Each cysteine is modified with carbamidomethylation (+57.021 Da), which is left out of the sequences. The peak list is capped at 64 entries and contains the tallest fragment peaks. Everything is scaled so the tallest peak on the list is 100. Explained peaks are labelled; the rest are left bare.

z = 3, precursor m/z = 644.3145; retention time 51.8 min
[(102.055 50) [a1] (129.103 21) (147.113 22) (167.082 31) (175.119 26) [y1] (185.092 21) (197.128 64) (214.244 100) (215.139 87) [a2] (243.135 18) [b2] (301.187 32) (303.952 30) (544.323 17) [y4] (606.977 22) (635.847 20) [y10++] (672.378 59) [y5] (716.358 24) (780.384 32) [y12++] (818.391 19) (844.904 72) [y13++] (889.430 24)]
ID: ELEECRAELEQLQQR
Estimated probability: 0.90
Modified residues: only the fixed ones; Calculated monoisotopic mass: 1929.9214 Da; Precursor mass error: +0.1 ppm; Explained intensity: 48%; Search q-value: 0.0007; From protein: Pericentrin (Pcnt, P48725); Residues: 889-903

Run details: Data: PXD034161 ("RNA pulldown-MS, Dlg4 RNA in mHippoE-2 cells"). The biological source of the sample is Mus musculus. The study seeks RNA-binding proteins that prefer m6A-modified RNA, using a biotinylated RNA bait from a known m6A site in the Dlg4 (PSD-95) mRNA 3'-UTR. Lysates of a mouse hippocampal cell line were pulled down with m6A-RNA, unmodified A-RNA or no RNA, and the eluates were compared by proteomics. Digested with trypsin. Acquisition was done on Q Exactive HF.